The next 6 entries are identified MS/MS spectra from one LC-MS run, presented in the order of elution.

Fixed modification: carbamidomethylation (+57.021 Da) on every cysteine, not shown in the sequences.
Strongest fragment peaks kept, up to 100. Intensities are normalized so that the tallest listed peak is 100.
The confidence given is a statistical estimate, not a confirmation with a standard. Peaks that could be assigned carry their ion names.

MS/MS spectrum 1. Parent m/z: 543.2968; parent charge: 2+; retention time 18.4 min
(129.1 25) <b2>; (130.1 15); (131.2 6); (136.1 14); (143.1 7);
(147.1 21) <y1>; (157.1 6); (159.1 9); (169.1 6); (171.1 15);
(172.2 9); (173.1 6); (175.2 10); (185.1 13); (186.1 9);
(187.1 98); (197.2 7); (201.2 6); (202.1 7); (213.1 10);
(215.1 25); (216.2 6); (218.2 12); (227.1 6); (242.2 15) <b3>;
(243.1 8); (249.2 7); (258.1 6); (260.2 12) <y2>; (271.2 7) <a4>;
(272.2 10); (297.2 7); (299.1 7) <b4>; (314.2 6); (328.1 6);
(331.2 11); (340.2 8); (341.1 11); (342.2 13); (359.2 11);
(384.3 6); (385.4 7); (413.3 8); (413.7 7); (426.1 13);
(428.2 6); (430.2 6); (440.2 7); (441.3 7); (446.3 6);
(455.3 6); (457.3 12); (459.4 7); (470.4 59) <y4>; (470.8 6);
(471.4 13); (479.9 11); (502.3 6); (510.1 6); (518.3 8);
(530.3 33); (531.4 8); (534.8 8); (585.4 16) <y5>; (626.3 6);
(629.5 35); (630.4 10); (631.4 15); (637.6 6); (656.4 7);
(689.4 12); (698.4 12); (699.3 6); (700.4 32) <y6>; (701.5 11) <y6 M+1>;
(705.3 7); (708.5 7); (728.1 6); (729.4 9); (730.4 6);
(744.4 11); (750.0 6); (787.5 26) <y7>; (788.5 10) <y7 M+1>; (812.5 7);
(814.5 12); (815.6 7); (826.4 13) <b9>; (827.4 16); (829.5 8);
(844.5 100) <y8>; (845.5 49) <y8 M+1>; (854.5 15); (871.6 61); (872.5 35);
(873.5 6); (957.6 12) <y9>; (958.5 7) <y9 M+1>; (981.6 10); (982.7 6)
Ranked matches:
1. GALGSDDPIIK (99%)
Formula: C47H80N12O17; Protein's organism: Nitrosopumilus maritimus; Precursor neutral mass: 1084.579 Da; Order not shown by the fragments: G1-A2, P8-I9

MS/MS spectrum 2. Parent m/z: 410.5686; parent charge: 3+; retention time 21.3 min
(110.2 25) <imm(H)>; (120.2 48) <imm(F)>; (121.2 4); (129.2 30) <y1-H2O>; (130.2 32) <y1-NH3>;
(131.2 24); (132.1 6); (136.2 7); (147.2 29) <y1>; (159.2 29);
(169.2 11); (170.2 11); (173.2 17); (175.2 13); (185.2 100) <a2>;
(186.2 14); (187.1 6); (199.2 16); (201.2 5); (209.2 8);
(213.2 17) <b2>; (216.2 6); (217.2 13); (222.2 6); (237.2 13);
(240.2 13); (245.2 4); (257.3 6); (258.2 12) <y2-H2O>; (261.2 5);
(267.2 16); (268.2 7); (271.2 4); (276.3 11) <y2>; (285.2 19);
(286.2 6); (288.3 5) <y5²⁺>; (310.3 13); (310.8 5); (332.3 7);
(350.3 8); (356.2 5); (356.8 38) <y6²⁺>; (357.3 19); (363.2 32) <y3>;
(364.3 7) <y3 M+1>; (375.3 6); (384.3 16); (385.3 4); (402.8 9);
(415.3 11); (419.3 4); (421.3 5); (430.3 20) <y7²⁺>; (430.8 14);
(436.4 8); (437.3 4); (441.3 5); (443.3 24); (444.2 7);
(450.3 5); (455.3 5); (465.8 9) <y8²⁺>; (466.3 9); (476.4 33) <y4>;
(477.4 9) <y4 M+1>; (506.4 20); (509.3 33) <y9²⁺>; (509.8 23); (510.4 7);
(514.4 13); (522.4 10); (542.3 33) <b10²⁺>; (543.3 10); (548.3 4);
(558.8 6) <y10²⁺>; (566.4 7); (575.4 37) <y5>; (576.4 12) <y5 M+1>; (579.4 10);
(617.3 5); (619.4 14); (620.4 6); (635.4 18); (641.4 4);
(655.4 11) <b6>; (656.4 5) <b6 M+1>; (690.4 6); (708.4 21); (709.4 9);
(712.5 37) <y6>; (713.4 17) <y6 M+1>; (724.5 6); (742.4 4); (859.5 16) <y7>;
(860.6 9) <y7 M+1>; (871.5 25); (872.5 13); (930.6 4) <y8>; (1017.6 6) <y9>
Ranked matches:
1. LVSAFHVISEK (99%)
Formula: C57H92N14O16; Protein's organism: Nitrosopumilus maritimus; Precursor neutral mass: 1228.684 Da; Order not shown by the fragments: none

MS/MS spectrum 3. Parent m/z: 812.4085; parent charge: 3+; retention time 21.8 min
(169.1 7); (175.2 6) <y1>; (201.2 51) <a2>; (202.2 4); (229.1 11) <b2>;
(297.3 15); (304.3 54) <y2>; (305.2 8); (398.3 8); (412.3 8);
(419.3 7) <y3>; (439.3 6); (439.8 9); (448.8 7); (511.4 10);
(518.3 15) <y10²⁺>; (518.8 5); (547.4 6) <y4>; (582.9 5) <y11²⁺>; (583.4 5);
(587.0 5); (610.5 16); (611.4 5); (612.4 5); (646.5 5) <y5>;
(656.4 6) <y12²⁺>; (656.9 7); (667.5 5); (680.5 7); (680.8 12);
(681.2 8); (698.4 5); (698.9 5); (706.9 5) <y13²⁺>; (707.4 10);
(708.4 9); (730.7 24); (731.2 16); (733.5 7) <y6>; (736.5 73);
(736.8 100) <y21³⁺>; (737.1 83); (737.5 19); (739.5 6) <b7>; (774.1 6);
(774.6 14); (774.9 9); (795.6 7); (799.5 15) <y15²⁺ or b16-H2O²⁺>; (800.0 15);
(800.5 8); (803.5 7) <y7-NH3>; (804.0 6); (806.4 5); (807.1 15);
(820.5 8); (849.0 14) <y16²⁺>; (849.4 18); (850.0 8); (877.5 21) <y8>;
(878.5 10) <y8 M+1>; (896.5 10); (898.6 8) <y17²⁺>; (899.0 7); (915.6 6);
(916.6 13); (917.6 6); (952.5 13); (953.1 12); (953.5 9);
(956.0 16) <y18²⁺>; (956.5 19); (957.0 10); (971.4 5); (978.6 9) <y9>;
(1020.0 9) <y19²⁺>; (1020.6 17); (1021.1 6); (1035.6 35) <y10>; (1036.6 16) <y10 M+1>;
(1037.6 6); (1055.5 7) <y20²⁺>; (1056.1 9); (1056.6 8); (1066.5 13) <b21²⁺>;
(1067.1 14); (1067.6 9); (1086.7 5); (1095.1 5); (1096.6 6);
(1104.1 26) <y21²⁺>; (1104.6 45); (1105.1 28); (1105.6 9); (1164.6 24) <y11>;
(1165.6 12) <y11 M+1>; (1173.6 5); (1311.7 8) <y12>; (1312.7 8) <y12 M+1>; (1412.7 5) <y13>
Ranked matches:
1. DIPAKDVVGQTFEGTGSSVKDER (99%)
Formula: C103H167N29O39; Protein's organism: Nitrosopumilus maritimus; Precursor neutral mass: 2434.204 Da; Order not shown by the fragments: D1-I2, V8-Q10, G16-S17

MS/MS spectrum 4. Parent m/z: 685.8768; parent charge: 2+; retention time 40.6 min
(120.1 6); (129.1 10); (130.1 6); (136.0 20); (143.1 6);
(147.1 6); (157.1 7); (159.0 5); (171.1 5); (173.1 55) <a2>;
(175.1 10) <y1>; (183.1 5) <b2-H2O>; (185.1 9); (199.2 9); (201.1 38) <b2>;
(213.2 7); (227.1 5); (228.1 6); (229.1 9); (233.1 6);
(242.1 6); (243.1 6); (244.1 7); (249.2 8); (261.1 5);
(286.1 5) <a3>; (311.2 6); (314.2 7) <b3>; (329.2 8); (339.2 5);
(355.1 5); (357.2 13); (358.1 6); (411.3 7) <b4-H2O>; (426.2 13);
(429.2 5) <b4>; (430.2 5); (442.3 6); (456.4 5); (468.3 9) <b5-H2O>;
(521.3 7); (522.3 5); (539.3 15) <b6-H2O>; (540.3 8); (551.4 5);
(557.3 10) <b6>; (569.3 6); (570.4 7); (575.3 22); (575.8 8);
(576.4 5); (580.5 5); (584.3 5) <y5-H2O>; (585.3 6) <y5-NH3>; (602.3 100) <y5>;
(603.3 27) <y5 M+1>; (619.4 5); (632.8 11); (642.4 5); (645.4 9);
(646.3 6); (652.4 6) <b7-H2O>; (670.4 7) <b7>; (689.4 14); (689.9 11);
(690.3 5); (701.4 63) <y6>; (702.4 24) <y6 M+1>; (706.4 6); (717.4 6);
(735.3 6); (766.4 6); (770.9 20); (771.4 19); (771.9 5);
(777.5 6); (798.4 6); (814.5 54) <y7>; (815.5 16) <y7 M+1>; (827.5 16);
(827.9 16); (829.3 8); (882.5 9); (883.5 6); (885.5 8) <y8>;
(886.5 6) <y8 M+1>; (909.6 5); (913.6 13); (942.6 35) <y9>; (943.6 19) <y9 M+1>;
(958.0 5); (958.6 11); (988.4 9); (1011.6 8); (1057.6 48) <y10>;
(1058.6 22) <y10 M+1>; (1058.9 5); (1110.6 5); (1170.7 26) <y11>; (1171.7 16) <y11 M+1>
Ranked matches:
1. SILDGAIVPWSGR (99%)
Formula: C62H99N17O18; Protein's organism: Nitrosopumilus maritimus; Precursor neutral mass: 1369.739 Da; Order not shown by the fragments: S1-I2, P9-G12

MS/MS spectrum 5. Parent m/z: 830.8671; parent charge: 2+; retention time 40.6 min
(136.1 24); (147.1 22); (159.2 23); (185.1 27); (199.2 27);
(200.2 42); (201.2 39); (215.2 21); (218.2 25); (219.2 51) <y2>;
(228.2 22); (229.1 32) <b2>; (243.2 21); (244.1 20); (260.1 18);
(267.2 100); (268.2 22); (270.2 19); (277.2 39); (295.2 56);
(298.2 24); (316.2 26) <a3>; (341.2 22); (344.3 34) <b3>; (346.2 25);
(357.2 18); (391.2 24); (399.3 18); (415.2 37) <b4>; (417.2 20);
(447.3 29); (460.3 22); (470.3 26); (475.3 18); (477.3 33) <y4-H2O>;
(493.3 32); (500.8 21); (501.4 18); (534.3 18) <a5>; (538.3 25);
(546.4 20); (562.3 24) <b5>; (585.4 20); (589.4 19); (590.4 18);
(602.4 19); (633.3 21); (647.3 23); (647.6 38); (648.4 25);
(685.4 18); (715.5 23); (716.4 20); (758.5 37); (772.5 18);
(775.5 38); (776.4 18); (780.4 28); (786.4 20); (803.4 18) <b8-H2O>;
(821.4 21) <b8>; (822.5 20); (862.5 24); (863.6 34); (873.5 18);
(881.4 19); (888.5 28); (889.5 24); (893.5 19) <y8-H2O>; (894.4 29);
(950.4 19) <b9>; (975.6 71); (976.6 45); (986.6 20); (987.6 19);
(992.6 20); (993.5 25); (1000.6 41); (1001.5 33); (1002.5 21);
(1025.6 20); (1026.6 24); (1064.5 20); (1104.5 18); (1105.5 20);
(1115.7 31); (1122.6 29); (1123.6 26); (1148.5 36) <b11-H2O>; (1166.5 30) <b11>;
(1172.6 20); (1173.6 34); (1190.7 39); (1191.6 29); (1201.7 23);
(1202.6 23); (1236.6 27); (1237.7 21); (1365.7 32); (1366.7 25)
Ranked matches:
1. VEDAFTSAEDTFEIS (90%)
Formula: C72H105N15O30; Protein's organism: Nitrosopumilus maritimus; Precursor neutral mass: 1659.720 Da; Order not shown by the fragments: V1-E2, T6-A8, D10-T11, F12-E13, I14-S15

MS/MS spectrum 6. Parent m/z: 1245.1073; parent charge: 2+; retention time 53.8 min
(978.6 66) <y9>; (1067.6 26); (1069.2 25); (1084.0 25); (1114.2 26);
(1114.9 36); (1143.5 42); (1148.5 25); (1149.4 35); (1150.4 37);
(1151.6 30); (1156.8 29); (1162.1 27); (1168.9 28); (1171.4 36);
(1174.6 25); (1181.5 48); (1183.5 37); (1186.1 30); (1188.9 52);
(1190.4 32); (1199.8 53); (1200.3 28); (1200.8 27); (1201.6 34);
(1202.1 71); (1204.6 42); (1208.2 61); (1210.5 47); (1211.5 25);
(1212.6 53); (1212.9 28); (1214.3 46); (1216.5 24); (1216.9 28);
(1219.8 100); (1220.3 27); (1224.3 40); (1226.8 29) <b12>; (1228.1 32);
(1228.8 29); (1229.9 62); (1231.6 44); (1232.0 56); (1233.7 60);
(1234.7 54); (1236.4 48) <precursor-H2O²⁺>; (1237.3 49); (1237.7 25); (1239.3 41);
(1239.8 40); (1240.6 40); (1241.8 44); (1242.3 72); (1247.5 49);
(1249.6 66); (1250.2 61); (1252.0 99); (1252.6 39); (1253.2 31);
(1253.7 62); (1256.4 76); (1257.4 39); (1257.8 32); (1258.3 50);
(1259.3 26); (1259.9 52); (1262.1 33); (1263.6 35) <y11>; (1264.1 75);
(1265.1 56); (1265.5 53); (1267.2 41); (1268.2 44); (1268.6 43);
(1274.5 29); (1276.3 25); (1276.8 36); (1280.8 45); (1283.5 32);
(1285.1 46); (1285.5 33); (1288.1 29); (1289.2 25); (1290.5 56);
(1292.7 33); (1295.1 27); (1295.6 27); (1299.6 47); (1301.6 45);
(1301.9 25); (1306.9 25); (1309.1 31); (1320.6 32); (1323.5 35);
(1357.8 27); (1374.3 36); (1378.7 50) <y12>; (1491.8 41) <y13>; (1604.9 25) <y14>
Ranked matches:
1. ADLNPSSAELLDWVTSGQIDAMR (90%)
Formula: C106H169N29O38S; Protein's organism: Nitrosopumilus maritimus; Precursor neutral mass: 2488.200 Da; Order not shown by the fragments: A1-E9, W13-V14, T15-R23

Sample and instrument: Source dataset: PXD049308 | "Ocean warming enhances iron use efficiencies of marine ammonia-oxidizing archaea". Species sampled: Nitrosopumilus maritimus SCM1. Experimental condition: strain: SCM1; material: whole cells; medium: trace metal clean medium with 1 mM ammonia. Peptides were generated by digestion with trypsin. Instrument = Orbitrap Fusion. Fragment m/z values are accurate only to about 0.5.